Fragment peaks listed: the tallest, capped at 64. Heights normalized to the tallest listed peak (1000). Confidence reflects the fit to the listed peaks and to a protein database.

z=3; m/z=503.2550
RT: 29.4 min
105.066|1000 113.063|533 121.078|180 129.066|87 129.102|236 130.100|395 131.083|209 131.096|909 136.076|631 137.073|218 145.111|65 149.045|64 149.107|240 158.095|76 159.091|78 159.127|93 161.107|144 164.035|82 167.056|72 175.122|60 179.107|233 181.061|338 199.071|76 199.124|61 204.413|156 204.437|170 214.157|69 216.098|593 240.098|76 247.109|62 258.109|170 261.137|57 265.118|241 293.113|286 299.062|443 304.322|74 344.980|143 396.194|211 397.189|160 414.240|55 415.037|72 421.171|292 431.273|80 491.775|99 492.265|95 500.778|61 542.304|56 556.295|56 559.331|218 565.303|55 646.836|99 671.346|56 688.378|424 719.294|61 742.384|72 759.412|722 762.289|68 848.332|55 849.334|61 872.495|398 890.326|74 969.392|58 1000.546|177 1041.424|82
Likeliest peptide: SQYEQLAEQNR(+14.02)K, probability 90%
Elemental formula: C63H102N20O23
Theoretical neutral mass: 1506.7427 Da
Precursor mass error: +0.3 ppm
Cleavages seen: 8 of 11
Protein's organism: Homo sapiens
Order not fixed by the main ion series: S1-Q2, N10-K12
Annotated peaks:
431.273	y3
559.331	y4
688.378	y5
759.412	y6
872.495	y7
1000.546	y8
500.778	y8++
565.303	y9++
646.836	y10++
216.098	b2
129.102	y1-H2O
542.304	y4-NH3
671.346	y5-NH3
742.384	y6-NH3
491.775	y8-H2O++
492.265	y8-NH3++
556.295	y9-H2O++
199.071	b2-NH3
421.171	int. QYE
136.076	imm Y

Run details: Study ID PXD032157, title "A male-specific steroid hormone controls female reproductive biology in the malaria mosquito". Sample: Anopheles gambiae str. PEST. Experimental condition: material: female atrium (lower reproductive tract); treatment: mated to unlabelled male; time: 24 hours post-mating; extract: pellet (insoluble fraction). Enzymatic digestion was performed using trypsin. Acquired on Q Exactive HF with HCD.